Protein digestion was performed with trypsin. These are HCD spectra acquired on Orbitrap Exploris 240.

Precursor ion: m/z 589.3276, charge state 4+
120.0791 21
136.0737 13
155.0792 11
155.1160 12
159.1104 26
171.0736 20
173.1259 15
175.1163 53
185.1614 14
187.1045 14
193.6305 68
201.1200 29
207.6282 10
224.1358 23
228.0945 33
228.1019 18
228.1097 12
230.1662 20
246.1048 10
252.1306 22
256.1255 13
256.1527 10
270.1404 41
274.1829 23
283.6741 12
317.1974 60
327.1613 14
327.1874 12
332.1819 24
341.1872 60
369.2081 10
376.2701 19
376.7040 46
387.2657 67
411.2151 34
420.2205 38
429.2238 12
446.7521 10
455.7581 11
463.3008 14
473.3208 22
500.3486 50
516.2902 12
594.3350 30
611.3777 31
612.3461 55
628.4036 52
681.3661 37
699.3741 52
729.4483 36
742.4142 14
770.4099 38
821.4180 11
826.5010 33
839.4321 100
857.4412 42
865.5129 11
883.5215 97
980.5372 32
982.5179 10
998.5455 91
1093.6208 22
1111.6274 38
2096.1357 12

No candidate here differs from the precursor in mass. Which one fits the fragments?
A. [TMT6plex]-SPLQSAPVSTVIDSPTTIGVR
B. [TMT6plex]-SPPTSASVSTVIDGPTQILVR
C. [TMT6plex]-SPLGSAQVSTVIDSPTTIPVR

Select B ([TMT6plex]-SPPTSASVSTVIDGPTQILVR). Matching b and y ions: 3 for A, 15 for B and 3 for C.

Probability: 99%
Assignments:
internal GP: 155.0792
internal SV-CO: 159.1104
internal TV-CO: 173.1259
y1+: 175.1163
internal SV: 187.1045
internal TV: 201.1200
internal SAS-H2O: 228.0945
whole tag: 230.1662
internal SAS: 246.1048
internal GPT: 256.1255
y2+: 274.1829
b1+: 317.1974
internal PTQ: 327.1613
y3+: 387.2657
internal TVID: 429.2238
y4+: 500.3486
b4-H2O+: 594.3350
y5-NH3+: 611.3777
b4+: 612.3461
y5+: 628.4036
b5-H2O+: 681.3661
b5+: 699.3741
y6+: 729.4483
a6+: 742.4142
b6+: 770.4099
y7+: 826.5010
b7-H2O+: 839.4321
b7+: 857.4412
y8-H2O+: 865.5129
y8+: 883.5215
y9-H2O+: 980.5372
y9+: 998.5455
y10-H2O+: 1093.6208
y10+: 1111.6274